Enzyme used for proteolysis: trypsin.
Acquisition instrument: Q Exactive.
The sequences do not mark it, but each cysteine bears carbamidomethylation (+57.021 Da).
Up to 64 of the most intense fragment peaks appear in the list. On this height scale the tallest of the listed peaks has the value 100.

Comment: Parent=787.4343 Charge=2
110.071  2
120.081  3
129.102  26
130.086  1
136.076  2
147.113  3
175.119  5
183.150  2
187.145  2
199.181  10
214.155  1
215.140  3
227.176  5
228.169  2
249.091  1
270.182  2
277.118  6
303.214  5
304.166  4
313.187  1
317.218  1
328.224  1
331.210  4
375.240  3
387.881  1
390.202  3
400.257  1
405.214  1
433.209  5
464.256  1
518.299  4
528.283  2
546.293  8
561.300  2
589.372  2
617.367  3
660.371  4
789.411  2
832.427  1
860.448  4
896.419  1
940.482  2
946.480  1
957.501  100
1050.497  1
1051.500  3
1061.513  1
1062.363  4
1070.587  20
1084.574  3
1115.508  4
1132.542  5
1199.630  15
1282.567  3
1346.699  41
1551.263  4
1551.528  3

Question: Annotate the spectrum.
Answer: 175.119 y1 +R; 331.210 y3 +GV; 561.300 y5 +TE; 660.371 y6 +V; 789.411 y7 +E; 860.448 y8 +A; 957.501 y9 +P; 1070.587 y10 +L; 1199.630 y11 +E; 1346.699 y12 +F; 228.169 b2 +VK; 375.240 b3 +F; 617.367 b5 +EL; 940.482 y9-NH3; 589.372 a5; 277.118 int. FE; 390.202 int. FEL; 405.214 int. KFE; 518.299 int. KFEL; 120.081 F immonium

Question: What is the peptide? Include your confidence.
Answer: VKFELPAEVTEGVR
Confidence: very high